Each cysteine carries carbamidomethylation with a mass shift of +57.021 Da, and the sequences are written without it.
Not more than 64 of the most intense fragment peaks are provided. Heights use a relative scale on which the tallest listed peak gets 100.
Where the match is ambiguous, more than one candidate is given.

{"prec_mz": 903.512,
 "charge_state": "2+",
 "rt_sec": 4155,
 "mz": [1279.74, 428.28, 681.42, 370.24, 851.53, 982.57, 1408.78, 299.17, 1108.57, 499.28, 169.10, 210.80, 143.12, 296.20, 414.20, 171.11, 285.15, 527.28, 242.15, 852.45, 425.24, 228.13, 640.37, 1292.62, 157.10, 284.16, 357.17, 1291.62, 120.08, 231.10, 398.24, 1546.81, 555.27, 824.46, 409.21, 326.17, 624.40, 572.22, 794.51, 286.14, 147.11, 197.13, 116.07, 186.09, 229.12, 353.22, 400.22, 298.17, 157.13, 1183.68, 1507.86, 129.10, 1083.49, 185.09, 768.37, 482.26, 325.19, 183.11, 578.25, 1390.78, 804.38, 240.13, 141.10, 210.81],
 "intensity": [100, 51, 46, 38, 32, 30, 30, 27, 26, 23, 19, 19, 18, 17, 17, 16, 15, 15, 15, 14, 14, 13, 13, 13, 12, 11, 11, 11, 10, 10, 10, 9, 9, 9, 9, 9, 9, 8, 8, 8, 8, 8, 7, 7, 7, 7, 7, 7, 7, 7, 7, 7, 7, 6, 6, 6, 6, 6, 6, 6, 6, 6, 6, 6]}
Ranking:
1. GIAGVEPSIMGIGPVPAIK (confident)
Elemental formula: C82H140N20O23S | Calculated mass: 1805.0121 Da | Source protein: 3-ketoacyl-CoA thiolase, mitochondrial-like (LOC116307168, A0A6P8J7X2) | Measured neutral mass: 1805.009 Da | Termini: one end was not made by the enzyme
Interpreted peaks: {"y1": 147.11, "y4": 428.28, "y6": 624.40, "y7": 681.42, "y8": 794.51, "y9": 851.53, "y10": 982.57, "y13": 1279.74, "y13²⁺": 640.37, "y14": 1408.78, "y15": 1507.86, "b2": 171.11, "b3": 242.15, "b4": 299.17, "b5": 398.24, "b6": 527.28, "b17": 1546.81, "y1-H2O": 129.10, "y14-H2O": 1390.78, "a2": 143.12, "a5": 370.24, "a6": 499.28, "PA-CO internal": 141.10, "GV internal": 157.10, "PA internal": 169.10, "PS internal": 185.09, "PV internal": 197.13, "AGV internal": 228.13, "VE internal": 229.12, "GVE internal": 286.14, "PSI internal": 298.17, "GIGP internal": 325.19, "VEP internal": 326.17, "AGVE internal": 357.17}

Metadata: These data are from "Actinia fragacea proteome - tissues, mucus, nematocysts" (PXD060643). The sample analysed here came from Actinia fragacea. Sample details: extract: SDT buffer protein extract, trypsin digest. Cleavage enzyme: trypsin. The instrument was Q Exactive HF.